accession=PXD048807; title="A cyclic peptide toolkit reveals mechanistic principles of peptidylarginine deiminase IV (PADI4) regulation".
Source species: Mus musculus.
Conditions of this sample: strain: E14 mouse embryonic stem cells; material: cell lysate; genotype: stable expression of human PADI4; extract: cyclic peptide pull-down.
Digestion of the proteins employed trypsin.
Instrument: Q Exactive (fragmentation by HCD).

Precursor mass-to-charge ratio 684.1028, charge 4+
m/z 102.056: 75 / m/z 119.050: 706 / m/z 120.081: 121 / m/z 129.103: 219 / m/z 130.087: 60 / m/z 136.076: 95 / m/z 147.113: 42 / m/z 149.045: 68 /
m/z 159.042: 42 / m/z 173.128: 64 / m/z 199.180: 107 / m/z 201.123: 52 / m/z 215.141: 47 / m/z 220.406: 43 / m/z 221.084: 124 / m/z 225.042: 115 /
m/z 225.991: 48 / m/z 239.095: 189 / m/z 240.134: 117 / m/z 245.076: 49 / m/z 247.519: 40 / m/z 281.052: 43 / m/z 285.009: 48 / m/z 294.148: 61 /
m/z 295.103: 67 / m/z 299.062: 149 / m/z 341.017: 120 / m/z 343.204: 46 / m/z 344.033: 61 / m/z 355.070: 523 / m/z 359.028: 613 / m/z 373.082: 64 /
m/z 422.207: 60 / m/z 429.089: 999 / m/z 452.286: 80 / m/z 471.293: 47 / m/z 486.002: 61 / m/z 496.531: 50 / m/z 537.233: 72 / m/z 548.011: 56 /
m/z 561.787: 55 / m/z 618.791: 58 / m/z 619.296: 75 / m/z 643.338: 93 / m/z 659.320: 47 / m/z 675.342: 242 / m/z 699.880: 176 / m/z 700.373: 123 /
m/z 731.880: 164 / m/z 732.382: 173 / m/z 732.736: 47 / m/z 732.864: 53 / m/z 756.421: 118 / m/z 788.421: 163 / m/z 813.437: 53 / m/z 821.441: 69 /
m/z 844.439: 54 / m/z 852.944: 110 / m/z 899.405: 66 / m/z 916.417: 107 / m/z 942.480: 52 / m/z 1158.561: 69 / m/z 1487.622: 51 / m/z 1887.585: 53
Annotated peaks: 147.113 -> y(1)+ | 294.148 -> y(2)+ | 422.207 -> y(3)+ | 537.233 -> y(4)+ | 618.791 -> y(10)++ | 675.342 -> y(11)++ | 731.880 -> y(12)++ | 788.421 -> y(13)++ | 852.944 -> y(14)++ | 916.417 -> b(8)+ | 1158.561 -> b(10)+ | 129.103 -> y(1)-H2O+ | 130.087 -> y(1)-NH3+ | 643.338 -> y(11)-CH4SO++ | 699.880 -> y(12)-CH4SO++ | 756.421 -> y(13)-CH4SO++ | 844.439 -> y(14)-NH3++ | 240.134 -> b(2)-H2O+ | 452.286 -> b(4)-H2O+ | 899.405 -> b(8)-NH3+ | 102.056 -> a(1)+ | 619.296 -> y(10)++ 13C | 732.382 -> y(12)++ 13C
Sequences that fit:
- EKVISDEDLELLLDRSDLIDQM(ox)K, 90%
Modified residues: oxidation on M22 | Theoretical neutral mass: 2732.3790 Da | Precursor mass error: +1.1 ppm | Cleavages seen: 10 of 22 | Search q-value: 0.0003 | Source protein: Lymphocyte-specific helicase (Hells, Q60848) | Organism: Mus musculus | Observed mass: 2732.382 Da | Stretches of unproven order: E1-D8, D14-I19